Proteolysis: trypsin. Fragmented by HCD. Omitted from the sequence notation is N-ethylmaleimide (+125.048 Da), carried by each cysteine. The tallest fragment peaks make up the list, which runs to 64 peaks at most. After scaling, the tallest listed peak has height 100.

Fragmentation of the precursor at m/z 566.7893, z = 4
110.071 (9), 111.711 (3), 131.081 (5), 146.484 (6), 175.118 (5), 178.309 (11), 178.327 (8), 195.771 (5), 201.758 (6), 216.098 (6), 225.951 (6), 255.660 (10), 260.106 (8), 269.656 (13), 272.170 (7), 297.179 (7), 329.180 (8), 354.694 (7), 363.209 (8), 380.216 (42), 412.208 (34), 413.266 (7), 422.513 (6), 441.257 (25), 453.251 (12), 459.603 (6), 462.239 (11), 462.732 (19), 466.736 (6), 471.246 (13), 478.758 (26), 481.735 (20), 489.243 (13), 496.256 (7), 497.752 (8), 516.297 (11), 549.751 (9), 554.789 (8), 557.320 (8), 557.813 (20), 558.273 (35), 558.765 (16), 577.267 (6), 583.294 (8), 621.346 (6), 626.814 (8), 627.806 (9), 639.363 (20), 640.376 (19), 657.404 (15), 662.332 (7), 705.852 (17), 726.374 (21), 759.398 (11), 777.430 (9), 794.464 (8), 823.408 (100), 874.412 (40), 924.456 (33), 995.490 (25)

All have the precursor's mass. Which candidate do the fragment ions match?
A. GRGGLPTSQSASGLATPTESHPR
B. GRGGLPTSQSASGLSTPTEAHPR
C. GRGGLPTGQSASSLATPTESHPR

The answer is A. How many b and y ions match? 17 for A, 12 for B and 12 for C.

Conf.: secure
What each peak is:
- y7, 823.408
- y7^2, 412.208
- y8, 924.456
- b5, 441.257
- y9, 995.490
- b7, 639.363
- y8^2, 462.732
- y14^2, 705.852
- b10^2, 471.246
- b6^2, 269.656
- y9-H2O^2, 489.243
- b10-H2O^2, 462.239
- H immonium, 110.071
- y12^2, 626.814
- b11-H2O^2, 497.752
- y11^2, 583.294
- int. ASGL, 329.180
- y10^2, 554.789
- y13^2, 662.332
- y4, 496.256
- b8-H2O^2, 354.694
- y2, 272.170
- b7-H2O, 621.346
- int. SQ, 216.098
- y1, 175.118